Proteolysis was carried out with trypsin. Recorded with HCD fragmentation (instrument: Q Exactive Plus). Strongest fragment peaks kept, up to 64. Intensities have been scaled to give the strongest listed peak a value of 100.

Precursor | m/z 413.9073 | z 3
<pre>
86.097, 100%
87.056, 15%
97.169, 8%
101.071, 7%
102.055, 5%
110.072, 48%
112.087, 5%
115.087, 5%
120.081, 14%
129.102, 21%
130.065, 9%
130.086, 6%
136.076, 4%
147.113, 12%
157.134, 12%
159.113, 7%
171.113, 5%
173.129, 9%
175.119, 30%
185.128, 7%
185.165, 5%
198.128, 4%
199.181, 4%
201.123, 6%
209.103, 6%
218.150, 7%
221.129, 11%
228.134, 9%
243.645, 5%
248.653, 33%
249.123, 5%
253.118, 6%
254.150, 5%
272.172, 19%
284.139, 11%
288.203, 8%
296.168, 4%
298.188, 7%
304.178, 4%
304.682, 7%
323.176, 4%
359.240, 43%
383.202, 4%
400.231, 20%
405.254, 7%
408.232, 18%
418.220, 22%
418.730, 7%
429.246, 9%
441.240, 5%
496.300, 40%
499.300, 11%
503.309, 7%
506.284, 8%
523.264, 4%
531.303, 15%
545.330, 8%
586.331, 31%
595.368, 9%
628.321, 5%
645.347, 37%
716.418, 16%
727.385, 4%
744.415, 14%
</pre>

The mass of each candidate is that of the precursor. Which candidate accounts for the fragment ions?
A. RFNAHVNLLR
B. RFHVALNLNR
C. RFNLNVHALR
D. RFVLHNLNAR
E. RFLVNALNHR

The answer is C, RFNLNVHALR.

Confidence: confident, 99%
Ion assignments:
  86.097 Imm-L/I
  87.056 Imm-N
  110.072 Imm-H
  112.087 Imm-R-NH3
  120.081 Imm-F
  157.134 AL-CO internal
  175.119 y1
  185.128 AL internal
  209.103 HA internal
  228.134 NL internal
  248.653 y4²⁺
  288.203 y2
  298.188 y5²⁺
  304.178 b2
  323.176 b5²⁺
  359.240 y3
  408.232 precursor-NH3³⁺
  418.220 b3
  441.240 b7²⁺
  496.300 y4
  503.309 a4
  531.303 b4
  595.368 y5
  628.321 b5-NH3
  645.347 b5
  716.418 a6
  727.385 b6-NH3
  744.415 b6